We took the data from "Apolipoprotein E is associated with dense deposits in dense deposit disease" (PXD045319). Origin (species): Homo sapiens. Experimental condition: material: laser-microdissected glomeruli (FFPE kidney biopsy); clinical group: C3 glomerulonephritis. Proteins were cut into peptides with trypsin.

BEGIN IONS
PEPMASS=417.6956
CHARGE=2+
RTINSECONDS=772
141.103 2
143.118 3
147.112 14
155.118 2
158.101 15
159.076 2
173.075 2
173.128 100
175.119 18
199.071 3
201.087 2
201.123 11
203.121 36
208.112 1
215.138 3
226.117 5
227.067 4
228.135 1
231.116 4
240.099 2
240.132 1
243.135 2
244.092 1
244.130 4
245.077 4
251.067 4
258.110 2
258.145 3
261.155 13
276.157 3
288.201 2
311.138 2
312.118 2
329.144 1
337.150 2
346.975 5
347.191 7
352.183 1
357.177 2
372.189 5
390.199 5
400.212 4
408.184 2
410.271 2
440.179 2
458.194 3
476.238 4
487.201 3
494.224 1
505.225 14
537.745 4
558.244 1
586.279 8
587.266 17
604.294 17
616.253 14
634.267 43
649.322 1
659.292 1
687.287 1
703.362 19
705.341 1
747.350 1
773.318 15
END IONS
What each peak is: 147.112 is y1 +K, 261.155 is y2 +N, 390.199 is y3 +E, 505.225 is y4 +D, 634.267 is y5 +E, 747.350 is y6 +L, 201.123 is b2 +SL, 244.130 is y2-NH3, 372.189 is y3-H2O, 616.253 is y5-H2O, 173.128 is a2, 215.138 is internal LE-CO, 227.067 is internal ED-H2O, 243.135 is internal LE, 244.092 is internal EN, 245.077 is internal ED, 487.201 is internal LEDE
ID: SLEDENK
Estimated probability: 99%
Modifications: none
Formula: C33H55N9O16
Theoretical neutral mass: 833.3767 Da
Precursor mass error: -0.0 ppm
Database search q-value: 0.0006
Species: Homo sapiens
Precursor neutral mass: 833.377 Da
Order taken from the database: none
Probably mixed in: MVQEAEK (2+), giving 231.116 is b2, 276.157 is y2, 347.191 is y3, 476.238 is y4, 604.294 is y5, 703.362 is y6